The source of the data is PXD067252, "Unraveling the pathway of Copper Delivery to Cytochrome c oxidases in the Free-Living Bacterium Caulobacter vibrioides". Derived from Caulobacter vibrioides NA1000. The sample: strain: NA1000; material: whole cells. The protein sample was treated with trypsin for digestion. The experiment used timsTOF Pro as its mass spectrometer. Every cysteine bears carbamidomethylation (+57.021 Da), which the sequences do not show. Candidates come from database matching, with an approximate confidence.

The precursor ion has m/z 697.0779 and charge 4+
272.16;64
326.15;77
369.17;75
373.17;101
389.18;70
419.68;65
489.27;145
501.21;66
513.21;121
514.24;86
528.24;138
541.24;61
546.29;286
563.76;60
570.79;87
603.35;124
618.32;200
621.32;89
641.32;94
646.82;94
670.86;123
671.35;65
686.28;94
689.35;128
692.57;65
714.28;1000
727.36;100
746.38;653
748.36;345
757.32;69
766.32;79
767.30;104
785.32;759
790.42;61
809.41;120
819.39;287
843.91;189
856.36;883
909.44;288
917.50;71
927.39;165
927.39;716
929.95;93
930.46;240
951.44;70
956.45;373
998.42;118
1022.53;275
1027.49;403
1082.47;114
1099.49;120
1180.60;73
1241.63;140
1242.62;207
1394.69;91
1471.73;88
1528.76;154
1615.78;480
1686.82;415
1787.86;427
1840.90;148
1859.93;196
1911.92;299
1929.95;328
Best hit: HSSGGSSGGAAAATASGMVTIAHASDGGGSIR, probability 99%
Modified residues: none | Molecular formula: C110H181N39O44S | Error: -0.7 ppm | Bond coverage: 19 of 31 | Stretches of unproven order: H1-S6, S7-G9, S25-D26, G28-R32
Peak identities:
272.16;64 ?
326.15;77 ?
369.17;75 ?
373.17;101 ?
389.18;70 internal GMVT
419.68;65 b11-18^2
489.27;145 y5
501.21;66 ?
513.21;121 b6
514.24;86 y11^2
528.24;138 ?
541.24;61 b14-18^2
546.29;286 y6
563.76;60 ?
570.79;87 y12^2
603.35;124 ?
618.32;200 ?
621.32;89 y13^2
641.32;94 ?
646.82;94 ?
670.86;123 y14^2
671.35;65 ?
686.28;94 a9
689.35;128 ?
692.57;65 precursor-18^4
714.28;1000 b9
727.36;100 y15-18^2
746.38;653 ?
748.36;345 y8
757.32;69 a10
766.32;79 ?
767.30;104 b10-18
785.32;759 b10
790.42;61 ?
809.41;120 ?
819.39;287 y9
843.91;189 y18^2
856.36;883 b11
909.44;288 ?
917.50;71 ?
927.39;165 ?
927.39;716 b12
929.95;93 y20^2
930.46;240 ?
951.44;70 ?
956.45;373 y10
998.42;118 b13
1022.53;275 ?
1027.49;403 y11
1082.47;114 ?
1099.49;120 b14
1180.60;73 ?
1241.63;140 y13
1242.62;207 y13 iso1
1394.69;91 ?
1471.73;88 y15
1528.76;154 y16
1615.78;480 y17
1686.82;415 y18
1787.86;427 y19
1840.90;148 y20-18
1859.93;196 ?
1911.92;299 y21-18
1929.95;328 y21
Probable second peptide in the scan: VDGTLYGAELGGSR/2 at m/z 697.85, with 373.17 is b4 | 618.32 is y6 | 746.38 is y8 | 909.44 is y9 | 1022.53 is y10 | 1180.60 is y12